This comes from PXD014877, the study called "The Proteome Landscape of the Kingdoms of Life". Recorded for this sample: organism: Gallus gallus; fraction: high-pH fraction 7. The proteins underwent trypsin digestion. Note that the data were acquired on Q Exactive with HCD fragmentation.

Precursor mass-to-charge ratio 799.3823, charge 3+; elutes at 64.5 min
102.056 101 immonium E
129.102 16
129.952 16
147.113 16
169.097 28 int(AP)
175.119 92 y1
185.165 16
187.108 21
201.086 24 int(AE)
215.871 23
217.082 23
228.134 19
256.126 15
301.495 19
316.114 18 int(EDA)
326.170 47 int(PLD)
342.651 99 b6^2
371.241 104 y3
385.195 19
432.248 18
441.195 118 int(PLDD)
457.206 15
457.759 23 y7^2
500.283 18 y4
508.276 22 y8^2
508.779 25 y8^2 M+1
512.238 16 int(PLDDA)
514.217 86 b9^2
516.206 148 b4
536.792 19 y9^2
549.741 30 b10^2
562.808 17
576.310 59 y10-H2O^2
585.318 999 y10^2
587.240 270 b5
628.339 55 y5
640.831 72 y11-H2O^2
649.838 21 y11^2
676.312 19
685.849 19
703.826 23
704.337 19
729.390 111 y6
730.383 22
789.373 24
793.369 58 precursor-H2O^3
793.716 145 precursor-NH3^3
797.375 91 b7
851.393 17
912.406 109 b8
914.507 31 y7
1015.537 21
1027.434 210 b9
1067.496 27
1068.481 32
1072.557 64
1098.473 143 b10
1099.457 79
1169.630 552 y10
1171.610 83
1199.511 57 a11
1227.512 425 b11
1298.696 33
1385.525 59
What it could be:
* RDEDAPLDDAEPGTK(cam)TQEPVR - 90%
Modified residues: carbamidomethylation on K15; Calculated monoisotopic mass: 2395.1252 Da; Error: -0.0 ppm; Intensity explained: 85%; Organism: Gallus gallus; Observed mass: 2395.125 Da; Order not fixed by the main ion series: R1-D4, P19-V20